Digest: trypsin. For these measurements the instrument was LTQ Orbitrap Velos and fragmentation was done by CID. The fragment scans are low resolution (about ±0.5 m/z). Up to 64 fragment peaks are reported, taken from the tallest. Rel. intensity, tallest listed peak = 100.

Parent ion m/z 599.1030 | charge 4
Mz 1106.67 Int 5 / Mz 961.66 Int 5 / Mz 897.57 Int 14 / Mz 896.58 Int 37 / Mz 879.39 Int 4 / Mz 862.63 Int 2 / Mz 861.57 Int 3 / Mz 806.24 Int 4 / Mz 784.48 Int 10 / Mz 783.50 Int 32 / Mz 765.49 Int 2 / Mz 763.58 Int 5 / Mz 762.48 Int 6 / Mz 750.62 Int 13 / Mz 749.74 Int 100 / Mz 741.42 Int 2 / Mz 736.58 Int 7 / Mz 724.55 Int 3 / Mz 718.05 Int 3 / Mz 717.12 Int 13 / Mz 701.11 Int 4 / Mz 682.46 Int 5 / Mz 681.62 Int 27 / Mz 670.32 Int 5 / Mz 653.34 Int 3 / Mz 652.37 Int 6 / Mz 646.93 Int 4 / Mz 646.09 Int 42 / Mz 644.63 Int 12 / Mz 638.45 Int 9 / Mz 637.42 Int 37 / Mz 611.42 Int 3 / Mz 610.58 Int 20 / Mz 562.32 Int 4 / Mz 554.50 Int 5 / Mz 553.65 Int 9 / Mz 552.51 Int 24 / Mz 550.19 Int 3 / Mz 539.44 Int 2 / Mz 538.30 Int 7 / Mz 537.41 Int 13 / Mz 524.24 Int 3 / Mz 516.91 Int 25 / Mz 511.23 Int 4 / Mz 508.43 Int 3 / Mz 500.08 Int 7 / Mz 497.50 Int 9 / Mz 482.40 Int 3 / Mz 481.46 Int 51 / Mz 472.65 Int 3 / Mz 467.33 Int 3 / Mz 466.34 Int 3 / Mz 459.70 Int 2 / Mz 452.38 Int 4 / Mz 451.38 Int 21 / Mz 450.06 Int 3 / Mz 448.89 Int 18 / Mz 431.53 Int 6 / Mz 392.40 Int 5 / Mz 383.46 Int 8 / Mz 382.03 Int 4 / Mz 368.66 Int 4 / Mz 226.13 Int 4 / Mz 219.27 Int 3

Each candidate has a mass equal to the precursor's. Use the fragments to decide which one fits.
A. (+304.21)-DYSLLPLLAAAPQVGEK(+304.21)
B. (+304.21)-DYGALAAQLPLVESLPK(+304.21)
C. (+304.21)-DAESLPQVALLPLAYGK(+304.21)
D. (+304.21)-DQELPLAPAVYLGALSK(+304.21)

Option A. A count of matched b and y ions gives 18 for A, 3 for B, 3 for C and 3 for D.

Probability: 0.99
Peak labels: 448.89 is b5++; 451.38 is y1; 452.38 is y1 iso1; 481.46 is y6++; 497.50 is b6++; 516.91 is y7++; 552.51 is y8++; 610.58 is b8++; 637.42 is y3; 638.45 is y3 iso1; 644.63 is y10++; 646.09 is b9++; 652.37 is b3-H2O; 653.34 is b3-H2O iso1; 670.32 is b3; 681.62 is b10++; 701.11 is y11++; 717.12 is b11++; 736.58 is y4; 749.74 is y12++; 783.50 is b4; 784.48 is b4 iso1; 806.24 is y13++; 896.58 is b5; 897.57 is b5 iso1; 961.66 is y6; 1106.67 is b7